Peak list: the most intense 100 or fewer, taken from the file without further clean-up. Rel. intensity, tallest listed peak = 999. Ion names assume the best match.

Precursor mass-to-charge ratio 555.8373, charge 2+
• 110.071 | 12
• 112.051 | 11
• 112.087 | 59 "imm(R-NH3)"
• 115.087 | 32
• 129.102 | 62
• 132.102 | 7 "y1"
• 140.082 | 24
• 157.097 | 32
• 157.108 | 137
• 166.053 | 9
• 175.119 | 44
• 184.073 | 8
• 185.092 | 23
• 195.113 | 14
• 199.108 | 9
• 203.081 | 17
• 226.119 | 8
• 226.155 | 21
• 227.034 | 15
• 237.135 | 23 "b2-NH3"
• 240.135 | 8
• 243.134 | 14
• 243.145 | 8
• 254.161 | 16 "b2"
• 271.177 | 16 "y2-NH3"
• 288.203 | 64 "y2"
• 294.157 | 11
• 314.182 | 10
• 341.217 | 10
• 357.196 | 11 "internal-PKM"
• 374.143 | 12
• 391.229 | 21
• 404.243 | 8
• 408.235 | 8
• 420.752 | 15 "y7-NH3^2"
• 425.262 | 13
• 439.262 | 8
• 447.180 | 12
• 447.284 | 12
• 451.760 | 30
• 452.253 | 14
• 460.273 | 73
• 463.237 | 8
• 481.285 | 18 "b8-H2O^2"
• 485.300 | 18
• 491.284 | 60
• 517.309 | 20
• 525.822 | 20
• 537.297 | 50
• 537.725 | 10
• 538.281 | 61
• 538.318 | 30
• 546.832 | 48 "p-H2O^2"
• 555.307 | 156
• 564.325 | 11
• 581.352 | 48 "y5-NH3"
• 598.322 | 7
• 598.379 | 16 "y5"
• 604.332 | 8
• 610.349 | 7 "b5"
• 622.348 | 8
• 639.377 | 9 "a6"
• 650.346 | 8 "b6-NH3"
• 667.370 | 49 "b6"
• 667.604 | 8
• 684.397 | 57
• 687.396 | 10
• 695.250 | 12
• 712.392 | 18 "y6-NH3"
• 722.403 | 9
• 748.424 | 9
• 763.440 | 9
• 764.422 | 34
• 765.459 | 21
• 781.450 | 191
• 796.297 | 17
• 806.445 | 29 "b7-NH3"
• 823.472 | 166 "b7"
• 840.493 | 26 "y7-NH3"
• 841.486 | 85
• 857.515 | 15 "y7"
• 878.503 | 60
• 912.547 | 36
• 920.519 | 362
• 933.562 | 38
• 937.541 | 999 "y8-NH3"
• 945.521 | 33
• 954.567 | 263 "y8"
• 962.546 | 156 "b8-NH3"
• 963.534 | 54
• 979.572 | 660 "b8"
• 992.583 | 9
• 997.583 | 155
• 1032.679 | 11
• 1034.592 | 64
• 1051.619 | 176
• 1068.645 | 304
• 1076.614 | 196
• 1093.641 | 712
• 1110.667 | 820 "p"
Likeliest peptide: RPKMPGRRL
Assignment confidence: almost certain
Alternative assignments: none in contention
Formula: C47H87N19O10S
Precursor mass error: -0.3 ppm
Backbone bonds with an ion: 7 of 8
Protein match: CD2-associated protein (CD2AP, Q9Y5K6)
Taxon: Homo sapiens
Order taken from the database: K3-M4

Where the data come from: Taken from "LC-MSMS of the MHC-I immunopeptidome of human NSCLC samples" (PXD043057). The sample was obtained from Homo sapiens. Experimental condition: material: lung tumor tissue; clinical group: non-small cell lung carcinoma; extract: MHC class I immunoprecipitation (W6/32), eluted peptides. Enzyme field: none; sample not digested. Data were collected on orbitrap.